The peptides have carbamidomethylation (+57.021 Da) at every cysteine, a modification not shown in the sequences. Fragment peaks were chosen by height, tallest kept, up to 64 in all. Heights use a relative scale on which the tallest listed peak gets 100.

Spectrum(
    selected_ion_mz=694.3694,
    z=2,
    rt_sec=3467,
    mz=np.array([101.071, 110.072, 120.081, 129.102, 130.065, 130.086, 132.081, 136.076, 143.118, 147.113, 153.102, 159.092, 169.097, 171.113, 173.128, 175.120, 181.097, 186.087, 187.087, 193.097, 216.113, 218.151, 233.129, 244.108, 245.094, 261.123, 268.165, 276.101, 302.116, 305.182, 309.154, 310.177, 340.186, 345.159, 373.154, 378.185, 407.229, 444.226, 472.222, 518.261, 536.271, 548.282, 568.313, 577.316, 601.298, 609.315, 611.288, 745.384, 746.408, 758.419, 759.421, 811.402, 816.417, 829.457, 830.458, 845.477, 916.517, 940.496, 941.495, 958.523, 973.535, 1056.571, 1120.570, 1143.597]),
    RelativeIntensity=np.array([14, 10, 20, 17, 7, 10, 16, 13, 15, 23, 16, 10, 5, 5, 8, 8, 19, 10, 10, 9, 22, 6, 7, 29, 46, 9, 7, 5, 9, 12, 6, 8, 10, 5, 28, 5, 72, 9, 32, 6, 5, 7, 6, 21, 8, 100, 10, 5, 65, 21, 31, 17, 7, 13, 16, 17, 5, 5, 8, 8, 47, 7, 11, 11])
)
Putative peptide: GLPM[Oxidation]GAVPLEPYK (0.99)
Modifications: oxidation on M4
Molecular formula: C64H102N14O18S
Calculated monoisotopic mass: 1386.7217 Da
Intensity explained: 61%
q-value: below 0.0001
Protein: Amidohydrolase family protein (MXAN_0094, Q1DG46)
Protein's organism: Myxococcus xanthus
Precursor neutral mass: 1386.724 Da
Order not shown by the fragments: G1-L2, P8-L9
Fragment ions: {"y1+": 147.113, "y2+": 310.177, "y3+": 407.229, "y4+": 536.271, "y6+": 746.408, "y7+": 845.477, "y8+": 916.517, "y9+": 973.535, "y10+": 1120.570, "y11++": 609.315, "b2+": 171.113, "b3+": 268.165, "b5+": 472.222, "y1-H2O+": 129.102, "y1-NH3+": 130.086, "y4-H2O+": 518.261, "y10-CH4SO+": 1056.571, "y11-CH4SO++": 577.316, "b2-H2O+": 153.102, "a2+": 143.118, "a5+": 444.226, "int(PY-CO)": 233.129, "int(PM[Oxidation])": 245.094, "int(PY)": 261.123, "int(M[Oxidation]GA)": 276.101, "int(PM[Oxidation]G)": 302.116, "int(PLE)": 340.186, "int(PM[Oxidation]GA)": 373.154, "imm(Y)": 136.076}

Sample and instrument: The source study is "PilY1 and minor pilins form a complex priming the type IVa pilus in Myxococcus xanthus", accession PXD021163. The biological material was derived from Myxococcus xanthus DK 1622. The sample: strain: DK1622 derivative. Digestion enzyme: trypsin. Measured on Q Exactive.